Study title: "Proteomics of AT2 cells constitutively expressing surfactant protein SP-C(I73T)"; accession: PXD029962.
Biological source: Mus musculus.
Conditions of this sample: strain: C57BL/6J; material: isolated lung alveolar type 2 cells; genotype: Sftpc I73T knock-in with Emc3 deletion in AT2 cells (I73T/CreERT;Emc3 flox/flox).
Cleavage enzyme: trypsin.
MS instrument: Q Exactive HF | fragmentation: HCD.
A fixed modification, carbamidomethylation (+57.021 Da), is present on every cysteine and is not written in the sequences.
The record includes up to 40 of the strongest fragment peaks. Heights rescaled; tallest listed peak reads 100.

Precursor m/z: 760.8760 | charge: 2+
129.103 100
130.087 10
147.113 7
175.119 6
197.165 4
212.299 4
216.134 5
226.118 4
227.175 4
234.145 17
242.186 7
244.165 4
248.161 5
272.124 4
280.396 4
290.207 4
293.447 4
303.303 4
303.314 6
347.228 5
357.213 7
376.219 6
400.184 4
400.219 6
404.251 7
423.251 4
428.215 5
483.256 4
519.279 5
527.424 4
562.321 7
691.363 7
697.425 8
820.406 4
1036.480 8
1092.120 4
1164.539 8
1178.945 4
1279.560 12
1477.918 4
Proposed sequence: LKDGASEEETNLSK
Match confidence: very strong, 99%
Modified residues: none; Calculated mass: 1519.7366 Da; Error: +0.6 ppm; Share of listed intensity explained: 63%; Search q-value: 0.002; Organism: Mus musculus; Residues the ladder does not order: L1-K2, G4-A5, S6-E7, T10-N11
Explained peaks:
- 129.103: y1-H2O+
- 130.087: y1-NH3+
- 147.113: y1+
- 216.134: y2-H2O+
- 234.145: y2+
- 242.186: b2+
- 347.228: y3+
- 357.213: b3+
- 562.321: y5+
- 691.363: y6+
- 820.406: y7+
- 1036.480: y9+
- 1164.539: y11+
- 1279.560: y12+